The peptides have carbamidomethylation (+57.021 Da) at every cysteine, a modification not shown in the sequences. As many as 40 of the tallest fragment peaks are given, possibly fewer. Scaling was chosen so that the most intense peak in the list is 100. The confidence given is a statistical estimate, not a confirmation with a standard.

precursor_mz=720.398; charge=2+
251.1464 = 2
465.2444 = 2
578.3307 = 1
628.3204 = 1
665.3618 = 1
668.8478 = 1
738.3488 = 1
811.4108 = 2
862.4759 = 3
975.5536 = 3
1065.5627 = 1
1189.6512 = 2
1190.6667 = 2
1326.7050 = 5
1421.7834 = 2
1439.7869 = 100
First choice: IHDVLCK(+86.04)LVEK - 0.85
Modifications: hydroxyisobutyrylation on K7 | Elemental formula: C64H110N16O19S | Monoisotopic mass: 1438.7854 Da | Explained intensity: 93% | Bonds covered: 6 of 10 | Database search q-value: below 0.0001 | Taxon: Mus musculus | Residues whose order the peaks leave open: D3-V4, K7-L8, V9-K11
Peak assignments: 862.4759 -> y(6), 975.5536 -> y(7), 1189.6512 -> y(9), 1326.7050 -> y(10), 251.1464 -> b(2), 465.2444 -> b(4), 578.3307 -> b(5), 738.3488 -> b(6), 1065.5627 -> b(8), 1439.7869 -> precursor

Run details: Sample origin: Mus musculus. Recorded for this sample: material: kidney. Digestion of the proteins employed trypsin. Instrument for these spectra: timsTOF Pro. Processing: isotope clusters collapsed and converted to charge 1; other peaks left as measured.